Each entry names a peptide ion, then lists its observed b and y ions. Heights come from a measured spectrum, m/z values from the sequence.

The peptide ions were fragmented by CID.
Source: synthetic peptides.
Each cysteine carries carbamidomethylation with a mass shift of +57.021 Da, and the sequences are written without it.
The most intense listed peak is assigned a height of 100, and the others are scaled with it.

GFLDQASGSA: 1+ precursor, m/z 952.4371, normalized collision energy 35
318.181 2 b3
321.140 1 y4
392.178 2 y5
433.208 5 b4
520.236 12 y6
561.267 14 b5
632.304 47 b6
635.263 11 y7
719.336 35 b7
748.347 15 y8
776.357 38 b8
863.389 100 b9
895.416 3 y9

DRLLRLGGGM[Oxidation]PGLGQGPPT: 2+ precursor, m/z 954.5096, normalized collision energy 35
272.135 1 b2
314.171 4 y3
371.193 2 y4
385.219 1 b3
498.303 2 b4
499.251 1 y5
543.298 1 b10(2+)
556.273 2 y6
620.335 1 b12(2+)
654.405 2 b5
669.357 1 y7
705.388 1 b14(2+)
726.378 1 y8
762.404 1 y16(2+)
767.489 2 b6
769.417 3 b15(2+)
797.928 7 b16(2+)
823.431 19 y9
824.510 6 b7
846.454 3 b17(2+)
881.532 3 b8
894.981 8 b18(2+)
896.996 100 y18(2+)
938.553 4 b9
970.466 1 y10
1027.488 1 y11
1084.509 1 y12
1085.588 4 b10
1141.531 1 y13
1182.641 1 b11
1239.663 1 b12
1254.615 1 y14
1352.747 1 b13
1409.768 1 b14
1410.716 1 y15
1523.800 1 y16
1537.827 1 b15
1594.848 1 b16
1636.884 1 y17
1691.901 1 b17

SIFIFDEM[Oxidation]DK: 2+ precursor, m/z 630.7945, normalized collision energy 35
201.123 10 b2
262.140 2 y2
327.126 1 y5(2+)
348.192 38 b3
400.660 1 y6(2+)
409.175 4 y3
457.202 1 y7(2+)
461.276 25 b4
530.736 79 y8(2+)
538.218 8 y4
587.278 1 y9(2+)
608.344 13 b5
653.245 31 y5
723.371 4 b6
800.313 100 y6
852.414 3 b7
913.397 39 y7
999.449 2 b8
1060.466 78 y8
1114.476 3 b9

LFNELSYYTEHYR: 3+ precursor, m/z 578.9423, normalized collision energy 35
175.119 1 y1
238.124 1 y3(2+)
261.160 6 b2
302.646 1 y4(2+)
338.182 1 y2
353.169 1 y5(2+)
375.203 1 b3
434.701 1 y6(2+)
475.241 1 y3
504.245 2 b4
516.233 3 y7(2+)
559.749 7 y8(2+)
604.284 1 y4
616.291 12 y9(2+)
617.329 3 b5
680.812 13 y10(2+)
699.322 1 b11(2+)
704.361 1 b6
705.331 1 y5
737.833 100 y11(2+)
780.854 1 b12(2+)
811.368 16 y12(2+)
867.425 1 b7
868.395 1 y6
1030.488 1 b8
1031.458 1 y7
1118.490 1 y8
1231.574 1 y9

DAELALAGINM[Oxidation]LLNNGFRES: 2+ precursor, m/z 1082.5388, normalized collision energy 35
316.114 1 b3
391.194 19 y3
429.198 4 b4
500.235 17 b5
538.262 12 y4
595.283 42 y5
613.319 23 b6
684.356 45 b7
709.326 53 y6
712.354 1 y12(2+)
740.864 1 y13(2+)
741.378 33 b8
776.383 1 y14(2+)
823.369 100 y7
832.925 5 y15(2+)
854.462 44 b9
868.443 5 y16(2+)
924.985 8 y17(2+)
936.453 41 y8
965.496 82 b18(2+)
968.505 10 b10
989.507 7 y18(2+)
1030.017 83 b19(2+)
1049.537 22 y9
1115.540 23 b11
1196.573 18 y10
1228.624 35 b12
1310.616 67 y11
1341.708 60 b13
1423.700 11 y12
1455.751 29 b14
1480.721 74 y13
1551.758 31 y14
1569.794 22 b15
1626.816 7 b16
1664.842 11 y15
1735.880 3 y16
1773.884 14 b17
1929.985 1 b18
1978.006 1 y18

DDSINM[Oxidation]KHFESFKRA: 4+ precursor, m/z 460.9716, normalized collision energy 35
174.445 1 y4(3+)
203.455 24 y5(3+)
231.061 35 b2
246.156 1 y2
246.470 1 y6(3+)
261.163 1 y4(2+)
295.492 1 y7(3+)
304.679 16 y5(2+)
318.093 7 b3
341.179 6 y8(3+)
369.201 5 y6(2+)
374.251 6 y3
431.177 9 b4
432.889 100 y10(3+)
440.856 56 b11(3+)
442.735 19 y7(2+)
479.208 3 b8(2+)
511.264 24 y8(2+)
521.319 7 y4
537.608 18 y13(3+)
545.220 6 b5
552.743 19 b9(2+)
575.312 5 y9(2+)
584.611 13 b14(3+)
608.352 11 y5
617.264 10 b10(2+)
648.830 5 y10(2+)
660.780 2 b11(2+)
692.256 1 b6
705.851 10 y11(2+)
734.314 1 b12(2+)
737.394 4 y6
762.393 1 y12(2+)
798.362 1 b13(2+)
820.351 1 b7
863.422 1 y14(2+)
876.412 1 b14(2+)
884.462 1 y7
1021.521 1 y8
1104.478 1 b9
1149.616 1 y9

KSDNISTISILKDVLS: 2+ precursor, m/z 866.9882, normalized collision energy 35
318.202 1 y3
331.161 3 b3
430.230 2 b8(2+)
433.229 1 y4
445.204 1 b4
473.746 1 b9(2+)
494.308 1 y9(2+)
530.288 2 b10(2+)
558.288 11 b5
561.324 10 y5
586.830 2 b11(2+)
588.348 1 y11(2+)
645.320 7 b6
650.877 1 b12(2+)
674.408 11 y6
701.911 2 y13(2+)
708.391 45 b13(2+)
746.368 6 b7
757.925 46 b14(2+)
759.425 6 y14(2+)
787.492 5 y7
802.941 3 y15(2+)
814.467 100 b15(2+)
859.452 14 b8
874.524 3 y8
946.484 7 b9
987.608 3 y9
1059.568 22 b10
1088.656 3 y10
1172.652 27 b11
1175.688 9 y11
1288.772 2 y12
1300.747 6 b12
1402.815 6 y13
1415.774 3 b13
1514.842 1 b14
1517.842 1 y14
1604.874 3 y15

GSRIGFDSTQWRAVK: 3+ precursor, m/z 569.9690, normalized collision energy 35
236.137 1 b5(2+)
237.163 1 y4(2+)
246.181 1 y2
301.162 3 b3
317.218 2 y3
330.203 2 y5(2+)
367.185 2 b7(2+)
394.232 5 y6(2+)
414.246 3 b4
444.756 4 y7(2+)
461.225 2 b9(2+)
471.267 4 b5
473.319 6 y4
488.272 57 y8(2+)
525.254 5 b10(2+)
545.786 4 y9(2+)
618.294 5 b11(2+)
618.336 5 b6
619.320 3 y10(2+)
647.831 6 y11(2+)
659.399 25 y5
696.344 16 b12(2+)
704.373 8 y12(2+)
731.863 42 b13(2+)
733.363 72 b7
781.397 100 b14(2+)
782.423 29 y13(2+)
787.457 13 y6
820.395 7 b8
888.505 3 y7
921.442 4 b9
975.537 1 y8
1049.501 3 b10
1090.564 1 y9
1235.580 1 b11
1237.632 1 y10
1407.738 1 y12

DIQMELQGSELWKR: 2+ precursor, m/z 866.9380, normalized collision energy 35
303.214 9 y2
357.177 22 b3
438.240 1 y7(2+)
488.217 13 b4
489.293 28 y3
502.270 6 y8(2+)
558.812 4 y9(2+)
602.377 30 y4
617.260 29 b5
623.333 4 y10(2+)
688.853 15 y11(2+)
730.344 23 b6
731.420 21 y5
752.882 31 y12(2+)
809.424 61 y13(2+)
818.452 26 y6
858.403 42 b7
875.473 100 y7
915.424 10 b8
1002.456 2 b9
1003.532 75 y8
1116.616 76 y9
1131.499 4 b10
1244.583 6 b11
1245.659 47 y10
1376.699 26 y11
1430.662 9 b12
1504.758 3 y12
1558.757 1 b13

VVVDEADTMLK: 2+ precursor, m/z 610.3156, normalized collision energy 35
199.144 18 b2
260.197 3 y2
298.213 7 b3
304.160 1 y5(2+)
391.237 4 y3
404.199 1 y7(2+)
413.239 4 b4
492.285 9 y4
511.247 26 y9(2+)
542.282 22 b5
560.781 6 y10(2+)
613.319 1 b6
678.349 18 y6
728.346 3 b7
807.392 12 y7
829.394 3 b8
922.419 37 y8
960.434 4 b9
1021.487 100 y9
1073.518 6 b10
1120.555 2 y10

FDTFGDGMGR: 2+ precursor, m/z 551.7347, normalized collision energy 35
175.119 1 y1
232.140 8 y2
263.103 29 b2
268.118 1 y5(2+)
296.629 1 y6(2+)
363.181 5 y3
364.150 23 b3
370.163 2 y7(2+)
420.202 48 y4
420.687 48 y8(2+)
478.201 1 y9(2+)
511.219 11 b4
535.229 18 y5
568.240 3 b5
592.251 100 y6
683.267 12 b6
739.319 53 y7
740.289 15 b7
840.367 67 y8
871.329 6 b8
928.351 1 b9
955.394 7 y9

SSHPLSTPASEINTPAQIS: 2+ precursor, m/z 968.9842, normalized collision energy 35
312.130 2 b3
347.193 1 y3
409.183 1 b4
418.230 1 y4
483.238 1 b10(2+)
515.282 27 y5
522.267 4 b5
547.759 1 b11(2+)
604.301 1 b12(2+)
609.299 3 b6
616.330 8 y6
661.323 1 b13(2+)
710.347 12 b7
711.847 4 b14(2+)
730.373 10 y7
760.373 1 b15(2+)
795.892 5 b16(2+)
807.400 1 b8
843.457 10 y8
859.921 58 b17(2+)
878.437 8 b9
916.463 100 b18(2+)
925.468 1 y18(2+)
972.500 1 y9
1059.532 3 y10
1094.511 13 b11
1130.569 1 y11
1207.595 26 b12
1227.622 19 y12
1321.638 19 b13
1328.669 2 y13
1415.701 3 y14
1422.686 63 b14
1519.739 1 b15
1528.785 1 y15
1590.776 7 b16
1625.838 3 y16
1718.834 1 b17

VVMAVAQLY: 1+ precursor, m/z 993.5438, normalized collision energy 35
295.165 1 y2
330.185 1 b3
401.222 5 b4
423.224 2 y3
494.261 2 y4
500.290 10 b5
571.327 11 b6
593.329 2 y5
664.366 3 y6
699.386 25 b7
795.407 13 y7
812.470 100 b8
894.475 1 y8

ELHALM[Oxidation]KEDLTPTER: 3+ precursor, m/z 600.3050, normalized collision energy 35
175.119 2 y1
226.119 1 b4(2+)
243.134 1 b2
251.635 4 y4(2+)
302.158 2 y5(2+)
304.162 1 y2
380.193 6 b3
405.209 4 y3
420.226 1 b7(2+)
451.230 4 b4
484.747 9 b8(2+)
502.262 100 y4
542.261 13 b9(2+)
544.783 5 y9(2+)
564.314 5 b5
603.310 9 y5
618.300 12 y10(2+)
649.326 36 b11(2+)
674.842 21 y11(2+)
697.853 1 b12(2+)
710.361 41 y12(2+)
711.349 8 b6
716.394 20 y6
748.377 1 b13(2+)
778.891 15 y13(2+)
812.898 3 b14(2+)
831.421 15 y7
835.433 1 y14(2+)
839.444 2 b7
960.463 5 y8
968.487 1 b8
1083.514 1 b9
1088.558 1 y9
1196.598 1 b10
1297.646 1 b11